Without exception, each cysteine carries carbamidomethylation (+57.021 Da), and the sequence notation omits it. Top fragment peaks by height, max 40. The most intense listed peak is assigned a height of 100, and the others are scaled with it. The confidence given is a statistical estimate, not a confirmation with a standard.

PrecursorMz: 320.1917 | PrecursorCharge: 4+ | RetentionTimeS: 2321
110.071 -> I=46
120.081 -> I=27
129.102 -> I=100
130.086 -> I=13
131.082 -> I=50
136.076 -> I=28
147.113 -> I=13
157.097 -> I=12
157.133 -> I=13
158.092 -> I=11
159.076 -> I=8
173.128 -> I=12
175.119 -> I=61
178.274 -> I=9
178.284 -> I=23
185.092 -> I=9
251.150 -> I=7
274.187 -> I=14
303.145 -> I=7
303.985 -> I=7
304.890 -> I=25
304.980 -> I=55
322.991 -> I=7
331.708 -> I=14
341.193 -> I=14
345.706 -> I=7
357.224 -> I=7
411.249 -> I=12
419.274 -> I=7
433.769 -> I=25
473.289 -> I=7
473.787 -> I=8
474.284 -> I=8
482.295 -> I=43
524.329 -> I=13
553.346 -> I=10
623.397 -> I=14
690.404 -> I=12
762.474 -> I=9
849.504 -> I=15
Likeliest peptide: SAGVPSRVIHVR
Chance of being right: 99%
Formula: C55H96N20O15 | Monoisotopic mass: 1276.7364 Da | Share of listed intensity explained: 63% | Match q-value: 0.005 | Source protein: Polypyrimidine tract-binding protein 1 (Ptbp1, P17225) | Residues: 52-63 | Species: Mus musculus | Precursor neutral mass: 1276.738 Da | Order taken from the database: S1-A2, G3-V4, S6-R7
Assigned peaks: GV-CO internal = 129.102 | y1 = 175.119 | a2 = 131.082 | immonium H = 110.071 | y8^2 = 482.295 | y7^2 = 433.769 | y2 = 274.187 | PSR internal = 341.193 | y5 = 623.397 | y4 = 524.329 | PSRVIH internal = 690.404 | y3 = 411.249 | GV internal = 157.097 | y1-NH3 = 158.092 | PSRVI internal = 553.346 | y6-NH3 = 762.474 | PS internal = 185.092 | y8-NH3^2+i = 474.284 | b2 = 159.076 | y8-NH3^2 = 473.787 | y8-H2O^2 = 473.289 | IH internal = 251.150

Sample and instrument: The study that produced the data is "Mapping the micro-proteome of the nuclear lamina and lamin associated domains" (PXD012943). Source species: Mus musculus. The protease here was trypsin. Fragmentation: HCD; instrument: LTQ Orbitrap.